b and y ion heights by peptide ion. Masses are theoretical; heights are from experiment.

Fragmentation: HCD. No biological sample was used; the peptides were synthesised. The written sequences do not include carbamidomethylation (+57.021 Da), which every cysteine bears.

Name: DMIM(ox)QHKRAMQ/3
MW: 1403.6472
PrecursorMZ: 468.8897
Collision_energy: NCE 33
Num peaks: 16
147.076 47 y1
247.075 19 b2
278.117 3 y2
317.179 2 y5^2+
349.154 2 y3
360.159 2 b3
385.708 12 y6^2+
449.737 9 y7^2+
505.255 12 y4
523.255 60 y8^2+
564.276 3 b9^2+
579.797 100 y9^2+
633.350 12 y5
645.317 15 y10^2+
770.409 11 y6
898.468 6 y7

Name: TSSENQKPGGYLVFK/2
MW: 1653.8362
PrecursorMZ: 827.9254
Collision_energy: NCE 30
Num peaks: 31
147.113 17 y1
189.087 7 b2
276.119 2 b3
294.181 56 y2
393.250 15 y3
405.162 6 b4
506.334 5 y4
519.205 9 b5
575.262 2 b11^2+
625.848 7 y11^2+
631.804 4 b12^2+
647.263 15 b6
669.397 2 y5
681.338 4 b13^2+
690.370 5 y12^2+
726.419 3 y6
733.886 16 y13^2+
754.873 1 b14^2+
775.358 9 b7
777.402 6 y14^2+
783.440 5 y7
872.411 2 b8
880.493 100 y8
1008.588 19 y9
1136.646 4 y10
1149.517 4 b11
1250.689 6 y11
1262.601 6 b12
1361.670 10 b13
1466.764 1 y13
1508.738 2 b14

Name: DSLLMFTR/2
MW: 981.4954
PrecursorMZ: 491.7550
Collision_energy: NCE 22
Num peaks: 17
175.119 3 y1
203.066 15 b2
276.167 6 y2
277.641 1 y4^2+
316.150 40 b3
334.183 3 y5^2+
390.725 13 y6^2+
423.235 34 y3
429.234 21 b4
434.241 1 y7^2+
554.276 100 y4
560.275 4 b5
667.360 87 y5
707.343 1 b6
780.444 21 y6
808.391 1 b7
867.476 1 y7

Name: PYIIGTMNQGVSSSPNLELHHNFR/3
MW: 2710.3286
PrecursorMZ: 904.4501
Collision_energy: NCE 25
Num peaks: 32
175.119 7 y1
261.123 100 b2
322.187 2 y2
355.678 4 y5^2+
374.207 91 b3
436.230 9 y3
487.292 27 b4
544.313 7 b5
573.289 14 y4
638.831 18 y10^2+
645.361 5 b6
682.347 4 y11^2+
710.348 11 y5
725.863 6 y12^2+
769.379 24 y13^2+
776.401 5 b7
818.913 6 y14^2+
823.432 7 y6
847.424 20 y15^2+
890.444 3 b8
911.453 11 y16^2+
968.475 26 y17^2+
1033.995 23 y18^2+
1084.519 23 y19^2+
1113.029 96 y20^2+
1169.572 70 y21^2+
1174.593 6 b11
1226.114 39 y22^2+
1276.655 12 y10
1307.645 6 y23^2+
1363.687 4 y11
1537.751 5 y13

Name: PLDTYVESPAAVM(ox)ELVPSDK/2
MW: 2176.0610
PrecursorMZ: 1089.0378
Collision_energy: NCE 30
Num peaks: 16
211.144 7 b2
326.171 40 b3
349.172 5 y3
427.219 23 b4
446.225 100 y4
545.293 9 y5
590.282 26 b5
658.377 7 y6
689.350 17 b6
818.393 13 b7
905.425 15 b8
934.455 12 y8
1272.650 27 y12
1359.682 19 y13
1488.725 19 y14
1587.793 17 y15

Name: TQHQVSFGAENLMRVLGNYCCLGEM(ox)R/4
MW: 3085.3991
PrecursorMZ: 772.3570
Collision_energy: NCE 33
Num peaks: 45
175.119 12 y1
230.114 6 b2
311.155 5 y5^2+
322.154 18 y2
341.169 2 b6^2+
367.172 28 b3
391.170 5 y6^2+
443.214 5 b8^2+
451.197 11 y3
471.186 10 y7^2+
478.733 5 b9^2+
495.231 31 b4
508.218 100 y4
533.928 4 b14^3+
543.254 5 b10^2+
552.717 3 y8^2+
594.299 33 b5
600.276 6 b11^2+
621.302 43 y5
656.818 4 b12^2+
681.331 10 b6
716.021 3 b19^3+
781.333 49 y6
800.388 12 b14^2+
822.376 2 y13^2+
828.400 8 b7
849.923 15 b15^2+
885.421 8 b8
887.896 10 y14^2+
906.465 15 b16^2+
934.975 9 b17^2+
941.364 22 y7
944.438 5 y15^2+
956.458 9 b9
991.997 27 b18^2+
1001.460 6 y16^2+
1065.981 4 y17^2+
1073.529 9 b19^2+
1085.501 5 b10
1104.427 2 y8
1130.010 2 y19^2+
1153.544 3 b20^2+
1199.544 2 b11
1233.559 2 b21^2+
1275.491 2 y10

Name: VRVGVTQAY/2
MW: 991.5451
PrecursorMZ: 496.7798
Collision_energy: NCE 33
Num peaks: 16
182.081 100 y1
206.637 1 b4^2+
253.118 33 y2
256.177 8 b2
306.695 10 b6^2+
355.245 2 b3
370.724 6 b7^2+
381.177 1 y3
406.243 6 b8^2+
412.267 8 b4
482.225 1 y4
511.335 46 b5
612.383 31 b6
740.441 78 b7
811.478 39 b8
893.484 1 y8

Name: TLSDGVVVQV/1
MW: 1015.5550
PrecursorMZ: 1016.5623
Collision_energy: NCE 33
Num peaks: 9
215.139 35 b2
246.145 45 y2
302.171 16 b3
345.213 15 y3
417.198 22 b4
474.219 37 b5
573.288 100 b6
672.356 59 b7
771.425 9 b8

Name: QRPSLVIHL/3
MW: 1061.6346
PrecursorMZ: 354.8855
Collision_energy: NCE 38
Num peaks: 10
132.102 3 y1
143.087 1 b2^2+
235.130 2 b4^2+
269.161 100 y2
285.167 19 b2
382.245 14 y3
469.252 20 b4
481.313 5 y4
582.336 5 b5
778.482 2 y7